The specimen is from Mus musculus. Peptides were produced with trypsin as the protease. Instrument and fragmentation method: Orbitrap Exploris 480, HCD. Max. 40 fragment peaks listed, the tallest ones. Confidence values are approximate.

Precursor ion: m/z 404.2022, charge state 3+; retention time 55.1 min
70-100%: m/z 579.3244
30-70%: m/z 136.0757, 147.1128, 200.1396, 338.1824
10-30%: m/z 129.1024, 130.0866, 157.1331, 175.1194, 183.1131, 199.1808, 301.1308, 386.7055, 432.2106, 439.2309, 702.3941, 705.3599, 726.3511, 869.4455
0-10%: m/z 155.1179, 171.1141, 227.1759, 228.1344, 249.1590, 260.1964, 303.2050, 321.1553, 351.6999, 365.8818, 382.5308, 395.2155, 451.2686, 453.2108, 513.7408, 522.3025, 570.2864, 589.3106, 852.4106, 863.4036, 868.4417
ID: AIYHYMEGVK
Certainty: almost certain
Other possibilities: nothing close
Molecular formula: C56H83N13O15S
Matched intensity: 31%
Bonds covered: 6 of 9
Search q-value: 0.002
Assigned peaks: 147.1128 [y1], 136.0757 [imm. Y], 129.1024 [y1-H2O], 157.1331 [a2], 726.3511 [y6], 432.2106 [y7++], 130.0866 [y1-NH3], 513.7408 [y8++], 570.2864 [y9++], 303.2050 [y3], 863.4036 [y7]